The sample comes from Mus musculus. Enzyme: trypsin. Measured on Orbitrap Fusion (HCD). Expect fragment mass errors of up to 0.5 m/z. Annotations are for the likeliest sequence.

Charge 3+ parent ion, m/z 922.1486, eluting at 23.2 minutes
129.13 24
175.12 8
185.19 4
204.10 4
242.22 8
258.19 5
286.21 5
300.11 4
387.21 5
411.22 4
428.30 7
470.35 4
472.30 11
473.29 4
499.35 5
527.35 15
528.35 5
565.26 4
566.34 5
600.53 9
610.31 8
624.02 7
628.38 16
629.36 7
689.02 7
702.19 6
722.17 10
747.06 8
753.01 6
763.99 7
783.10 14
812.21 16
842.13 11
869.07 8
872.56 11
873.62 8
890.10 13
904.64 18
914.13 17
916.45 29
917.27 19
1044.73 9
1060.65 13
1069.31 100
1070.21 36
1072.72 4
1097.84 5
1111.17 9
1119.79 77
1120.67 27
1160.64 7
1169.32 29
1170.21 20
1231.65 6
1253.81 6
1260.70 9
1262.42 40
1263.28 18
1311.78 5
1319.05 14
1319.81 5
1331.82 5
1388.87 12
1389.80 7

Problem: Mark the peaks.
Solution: 175.12 -> y_1 +R, 472.30 -> y_4 +PSL, 600.53 -> y_5 +K, 872.56 -> y_8 +SQG, 1072.72 -> y_10 +TV, 1260.70 -> y_12 +TS, 1331.82 -> y_13 +A, 1388.87 -> y_14 +G, 812.21 -> y_16++ +PH, 869.07 -> y_17++ +N, 1069.31 -> y_21++, 1119.79 -> y_22++ +T, 1169.32 -> y_23++ +V, 1262.42 -> y_24++ +W, 842.13 -> y_24+++, 1319.05 -> y_25++ +L, 242.22 -> b_2 +KL, 428.30 -> b_3 +W, 527.35 -> b_4 +V, 628.38 -> b_5 +T, 689.02 -> b_12++, 753.01 -> b_14++ +GA, 411.22 -> b_3-NH3, 610.31 -> b_5-H2O, 499.35 -> a_4, 916.45 -> precursor-H2O+++, 473.29 -> y_4 isotope, 528.35 -> b_4 isotope, 629.36 -> b_5 isotope, 1389.80 -> y_14 isotope

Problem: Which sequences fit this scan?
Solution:
#1 KLWVTPSSENPHGATSTVSQGKPSLR	secure